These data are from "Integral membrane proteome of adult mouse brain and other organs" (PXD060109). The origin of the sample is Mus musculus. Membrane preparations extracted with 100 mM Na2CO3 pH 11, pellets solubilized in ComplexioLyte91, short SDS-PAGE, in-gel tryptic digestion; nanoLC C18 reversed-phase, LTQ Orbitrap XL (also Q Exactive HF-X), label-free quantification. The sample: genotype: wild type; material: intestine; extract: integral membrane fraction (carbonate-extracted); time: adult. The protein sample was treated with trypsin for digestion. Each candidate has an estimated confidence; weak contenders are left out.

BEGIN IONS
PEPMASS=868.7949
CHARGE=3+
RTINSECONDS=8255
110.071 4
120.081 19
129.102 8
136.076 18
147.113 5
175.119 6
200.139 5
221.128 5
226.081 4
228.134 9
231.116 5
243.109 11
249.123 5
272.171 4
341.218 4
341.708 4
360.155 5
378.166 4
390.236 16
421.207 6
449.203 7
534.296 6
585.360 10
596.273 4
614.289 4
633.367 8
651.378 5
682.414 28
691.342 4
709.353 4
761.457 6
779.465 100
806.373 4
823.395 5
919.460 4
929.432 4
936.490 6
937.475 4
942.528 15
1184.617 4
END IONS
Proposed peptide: FTEAFLNLLNSGINQYPPPELVK
How sure: confident, 99%
Monoisotopic mass: 2603.3635 Da | Precursor error: -0.3 ppm | Bonds covered: 12 of 22 | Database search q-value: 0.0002 | Residues the ladder does not order: F1-T2, L9-Q15, P19-V22
Ions assigned: 120.081 = F immonium, 129.102 = y1-H2O, 136.076 = Y immonium, 147.113 = y1, 200.139 = int LN-CO, 221.128 = a2, 228.134 = int LN, 231.116 = b2-H2O, 243.109 = int NQ, 249.123 = b2, 341.218 = int LNL, 341.708 = y6(2+), 360.155 = b3-H2O, 378.166 = b3, 390.236 = y7(2+), 421.207 = a4, 449.203 = b4, 534.296 = int PPPEL, 585.360 = y5, 596.273 = b5, 682.414 = y6, 691.342 = b6-H2O, 709.353 = b6, 761.457 = y7-H2O, 779.465 = y7, 806.373 = b7-NH3, 823.395 = b7, 919.460 = b8-NH3, 936.490 = b8, 942.528 = y8